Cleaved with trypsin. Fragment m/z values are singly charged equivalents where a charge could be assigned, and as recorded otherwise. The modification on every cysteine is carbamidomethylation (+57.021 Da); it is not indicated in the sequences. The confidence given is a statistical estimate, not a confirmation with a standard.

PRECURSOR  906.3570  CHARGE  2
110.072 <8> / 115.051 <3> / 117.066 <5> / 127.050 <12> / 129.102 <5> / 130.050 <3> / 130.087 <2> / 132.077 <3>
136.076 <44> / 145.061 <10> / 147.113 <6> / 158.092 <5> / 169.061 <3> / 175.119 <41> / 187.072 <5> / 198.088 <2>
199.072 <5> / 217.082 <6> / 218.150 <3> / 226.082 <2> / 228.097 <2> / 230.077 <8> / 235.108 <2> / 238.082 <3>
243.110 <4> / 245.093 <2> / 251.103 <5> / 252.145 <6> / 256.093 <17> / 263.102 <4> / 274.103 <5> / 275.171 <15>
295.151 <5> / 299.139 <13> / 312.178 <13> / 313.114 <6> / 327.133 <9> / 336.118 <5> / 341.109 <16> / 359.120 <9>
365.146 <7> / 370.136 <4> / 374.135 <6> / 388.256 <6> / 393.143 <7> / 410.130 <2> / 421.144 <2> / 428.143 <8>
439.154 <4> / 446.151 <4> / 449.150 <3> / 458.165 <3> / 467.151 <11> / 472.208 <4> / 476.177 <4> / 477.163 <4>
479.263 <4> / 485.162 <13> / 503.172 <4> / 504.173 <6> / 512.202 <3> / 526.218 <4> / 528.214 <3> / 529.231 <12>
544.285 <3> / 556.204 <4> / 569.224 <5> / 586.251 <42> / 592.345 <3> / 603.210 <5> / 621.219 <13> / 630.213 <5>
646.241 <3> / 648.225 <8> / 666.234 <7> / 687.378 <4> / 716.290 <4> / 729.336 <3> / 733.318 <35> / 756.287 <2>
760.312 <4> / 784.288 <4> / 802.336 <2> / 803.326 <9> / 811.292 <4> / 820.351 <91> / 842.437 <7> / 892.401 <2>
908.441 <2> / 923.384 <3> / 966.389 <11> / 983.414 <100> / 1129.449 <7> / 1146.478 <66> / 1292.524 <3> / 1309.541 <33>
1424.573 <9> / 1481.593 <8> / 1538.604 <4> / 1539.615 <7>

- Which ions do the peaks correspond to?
  175.119  y1
312.178  y2
472.208  y3
529.231  y4
586.251  y5
733.318  y6
820.351  y7
983.414  y8
1146.478  y9
1309.541  y10
1424.573  y11
1481.593  y12
1538.604  y13
145.061  b2
274.103  b3
503.172  b6
666.234  b7
158.092  y1-NH3
295.151  y2-NH3
512.202  y4-NH3
569.224  y5-NH3
716.290  y6-NH3
802.336  y7-H2O
803.326  y7-NH3
966.389  y8-NH3
1129.449  y9-NH3
1292.524  y10-NH3
127.050  b2-H2O
256.093  b3-H2O
313.114  b4-H2O
370.136  b5-H2O
485.162  b6-H2O
648.225  b7-H2O
811.292  b8-H2O
117.066  a2
115.051  int(GG)
169.061  int(EG-H2O)
187.072  int(EG)
199.072  int(SE-H2O)
217.082  int(SE)
230.077  int(GGD)
235.108  int(SF)
251.103  int(YS)
299.139  int(YY-CO)
327.133  int(YY)
336.118  int(GDY)
359.120  int(EGGD)
393.143  int(GGDY)
110.072  immonium H
136.076  immonium Y

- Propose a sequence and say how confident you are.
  {"GSEGGDYYYSFGGCHR": "confident"}

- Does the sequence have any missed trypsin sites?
  Zero.

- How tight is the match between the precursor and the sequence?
  -0.6 ppm, based on a calculated m/z of 906.3576.

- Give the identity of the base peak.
  Peak m/z 983.414 -> y8: the last 8 residues (YSFGGCHR), charge 1+.

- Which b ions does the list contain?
  b2, b3, b6 and b7.